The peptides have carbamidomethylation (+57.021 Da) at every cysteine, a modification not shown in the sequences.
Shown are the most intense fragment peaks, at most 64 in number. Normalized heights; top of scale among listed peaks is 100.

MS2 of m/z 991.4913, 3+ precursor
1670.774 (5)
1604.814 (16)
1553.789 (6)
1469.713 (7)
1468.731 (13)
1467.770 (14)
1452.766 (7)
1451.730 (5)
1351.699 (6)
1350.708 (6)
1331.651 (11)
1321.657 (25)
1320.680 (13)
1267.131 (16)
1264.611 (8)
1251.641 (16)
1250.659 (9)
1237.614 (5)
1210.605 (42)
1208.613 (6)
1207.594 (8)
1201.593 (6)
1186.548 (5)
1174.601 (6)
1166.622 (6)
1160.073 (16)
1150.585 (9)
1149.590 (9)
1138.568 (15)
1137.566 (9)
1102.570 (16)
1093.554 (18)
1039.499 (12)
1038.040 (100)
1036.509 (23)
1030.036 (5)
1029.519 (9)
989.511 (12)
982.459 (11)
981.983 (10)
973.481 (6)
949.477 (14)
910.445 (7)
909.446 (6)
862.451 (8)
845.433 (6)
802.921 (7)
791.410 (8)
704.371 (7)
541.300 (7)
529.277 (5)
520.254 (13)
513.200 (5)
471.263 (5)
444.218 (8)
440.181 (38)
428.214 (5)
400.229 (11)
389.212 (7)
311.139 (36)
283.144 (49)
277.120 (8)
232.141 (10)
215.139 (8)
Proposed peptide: YFEITDEPPYIHFLNTFTSKEPQR
Conf.: almost certain
Modified residues: none
Monoisotopic mass: 2971.4392 Da
Precursor mass error: +4.3 ppm
Explained intensity: 60%
Backbone bonds with an ion: 15 of 23
Protein's organism: Mus musculus
Precursor neutral mass: 2971.452 Da
Peak identities:
1670.774 (5) [none]
1604.814 (16) [y13]
1553.789 (6) [none]
1469.713 (7) [none]
1468.731 (13) [none]
1467.770 (14) [y12]
1452.766 (7) [none]
1451.730 (5) [none]
1351.699 (6) [none]
1350.708 (6) [none]
1331.651 (11) [y22^2]
1321.657 (25) [none]
1320.680 (13) [y11]
1267.131 (16) [y21^2]
1264.611 (8) [none]
1251.641 (16) [none]
1250.659 (9) [none]
1237.614 (5) [none]
1210.605 (42) [y20^2]
1208.613 (6) [none]
1207.594 (8) [y10]
1201.593 (6) [y20-H2O^2]
1186.548 (5) [none]
1174.601 (6) [none]
1166.622 (6) [none]
1160.073 (16) [y19^2]
1150.585 (9) [none]
1149.590 (9) [none]
1138.568 (15) [none]
1137.566 (9) [none]
1102.570 (16) [y18^2]
1093.554 (18) [y9]
1039.499 (12) [none]
1038.040 (100) [y17^2]
1036.509 (23) [none]
1030.036 (5) [none]
1029.519 (9) [y17-NH3^2]
989.511 (12) [y16^2]
982.459 (11) [b16-NH3^2]
981.983 (10) [b16-H2O^2]
973.481 (6) [none]
949.477 (14) [none]
910.445 (7) [none]
909.446 (6) [none]
862.451 (8) [none]
845.433 (6) [y7]
802.921 (7) [y13^2]
791.410 (8) [none]
704.371 (7) [none]
541.300 (7) [none]
529.277 (5) [y4]
520.254 (13) [none]
513.200 (5) [none]
471.263 (5) [PPYI internal]
444.218 (8) [none]
440.181 (38) [b3]
428.214 (5) [none]
400.229 (11) [y3]
389.212 (7) [none]
311.139 (36) [b2]
283.144 (49) [a2]
277.120 (8) [FE internal]
232.141 (10) [none]
215.139 (8) [IT internal]

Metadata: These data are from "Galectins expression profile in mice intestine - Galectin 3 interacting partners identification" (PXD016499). This one is from Mus musculus. Experimental condition: strain: C57BL/6; material: jejunum enterocytes. The digesting enzyme was trypsin. Spectra were acquired by HCD fragmentation.